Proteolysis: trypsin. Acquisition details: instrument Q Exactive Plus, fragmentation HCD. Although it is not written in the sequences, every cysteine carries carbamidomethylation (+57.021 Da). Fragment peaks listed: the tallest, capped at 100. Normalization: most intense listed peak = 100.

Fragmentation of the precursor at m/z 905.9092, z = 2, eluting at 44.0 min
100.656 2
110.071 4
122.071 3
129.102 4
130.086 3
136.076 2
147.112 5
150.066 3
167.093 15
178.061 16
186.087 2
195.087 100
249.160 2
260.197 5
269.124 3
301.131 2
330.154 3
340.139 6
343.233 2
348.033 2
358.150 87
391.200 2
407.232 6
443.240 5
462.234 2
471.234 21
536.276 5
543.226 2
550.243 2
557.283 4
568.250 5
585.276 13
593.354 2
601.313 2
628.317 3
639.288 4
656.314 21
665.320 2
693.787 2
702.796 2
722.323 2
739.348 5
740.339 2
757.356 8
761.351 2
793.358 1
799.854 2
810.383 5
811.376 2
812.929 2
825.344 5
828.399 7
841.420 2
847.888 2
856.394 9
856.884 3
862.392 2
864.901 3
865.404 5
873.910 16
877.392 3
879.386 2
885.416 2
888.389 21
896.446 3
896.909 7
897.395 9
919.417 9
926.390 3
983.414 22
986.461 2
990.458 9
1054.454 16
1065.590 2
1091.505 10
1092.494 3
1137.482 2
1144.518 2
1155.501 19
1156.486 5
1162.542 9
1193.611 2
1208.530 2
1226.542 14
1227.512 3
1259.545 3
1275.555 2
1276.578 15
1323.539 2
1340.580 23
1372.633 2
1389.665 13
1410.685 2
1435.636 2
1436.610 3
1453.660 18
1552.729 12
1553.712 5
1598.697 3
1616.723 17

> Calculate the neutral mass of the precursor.
From (m/z − 1.00728) × 2 we get 1809.804 Da.

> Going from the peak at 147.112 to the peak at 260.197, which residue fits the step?
Between the peaks lies a gap of 113.085, matching leucine or isoleucine (L/I), for which the residue mass is 113.084.

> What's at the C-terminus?
That is lysine (K).

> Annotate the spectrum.
147.112,y1
260.197,y2
407.232,y3
536.276,y4
665.320,y5
825.344,y6
926.390,y7
983.414,y8
1054.454,y9
1155.501,y10
1226.542,y11
1340.580,y12
1453.660,y13
1616.723,y14
877.392,y15++
195.087,b2
358.150,b3
471.234,b4
585.276,b5
656.314,b6
757.356,b7
828.399,b8
885.416,b9
986.461,b10
1275.555,b12
702.796,b13++
129.102,y1-H2O
130.086,y1-NH3
343.233,y3-CH4SO
761.351,y6-CH4SO
862.392,y7-CH4SO
919.417,y8-CH4SO
990.458,y9-CH4SO
1091.505,y10-CH4SO
1137.482,y10-H2O
1162.542,y11-CH4SO
1208.530,y11-H2O
1276.578,y12-CH4SO
1323.539,y12-NH3
1389.665,y13-CH4SO
1435.636,y13-H2O
1552.729,y14-CH4SO
1598.697,y14-H2O
799.854,y14-H2O++
340.139,b3-H2O
568.250,b5-NH3
639.288,b6-NH3
739.348,b7-H2O
740.339,b7-NH3
810.383,b8-H2O
811.376,b8-NH3
693.787,b13-H2O++
167.093,a2
330.154,a3
443.240,a4
557.283,a5
628.317,a6
873.910,prec-CH4SO++
896.909,prec-H2O++
897.395,prec-NH3++
186.087,internal NA
301.131,internal HY
391.200,internal YLN
462.234,internal YLNA
110.071,imm(H)
136.076,imm(Y)

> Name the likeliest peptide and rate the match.
GHYLNATAGTCEEM[Oxidation]LK, almost certain, 99%

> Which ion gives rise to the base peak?
m/z: 195.087 | Ion: b2 | Description: the first 2 residues (GH), charge 1+

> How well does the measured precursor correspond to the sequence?
The error is +0.7 ppm relative to the theoretical m/z of 905.9086.